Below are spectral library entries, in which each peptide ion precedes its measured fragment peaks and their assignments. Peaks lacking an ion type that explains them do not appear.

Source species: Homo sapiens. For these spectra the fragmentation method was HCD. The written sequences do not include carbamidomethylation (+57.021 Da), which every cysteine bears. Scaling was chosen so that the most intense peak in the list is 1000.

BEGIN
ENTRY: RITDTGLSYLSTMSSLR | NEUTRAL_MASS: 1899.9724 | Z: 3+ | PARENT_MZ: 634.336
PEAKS
136.08 (800) imm. Y / 175.12 (170) y1 / 375.24 (93) y3 / 413.73 (163) b8-H2O²⁺ / 422.73 (66) b8²⁺ / 462.27 (327) y4
486.27 (121) b4 / 495.26 (61) b9-H2O²⁺ / 593.31 (287) y5 / 644.34 (338) b6 / 694.36 (325) y6 / 729.43 (86) a7
757.42 (269) b7 / 781.39 (1000) y7 / 816.46 (62) a8 / 826.44 (551) b8-H2O / 844.46 (432) b8 / 894.48 (320) y8
979.52 (141) a9 / 1007.52 (493) b9 / 1057.54 (99) y9
END
Probability correct: 0.99

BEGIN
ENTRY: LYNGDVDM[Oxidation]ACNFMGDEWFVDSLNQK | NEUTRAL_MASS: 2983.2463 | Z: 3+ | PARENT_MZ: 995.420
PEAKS
275.08 (583) int. CN / 389.21 (227) y3 / 422.15 (1000) int. CNF / 502.30 (97) y4 / 589.33 (389) y5 / 704.35 (533) y6
803.42 (392) y7 / 950.49 (526) y8 / 986.92 (80) y16-NH3²⁺ / 1136.57 (332) y9 / 1265.61 (167) y10 / 1380.63 (105) y11
1437.66 (539) y12 / 1568.70 (262) y13 / 1715.77 (100) y14
END
Probability correct: 0.98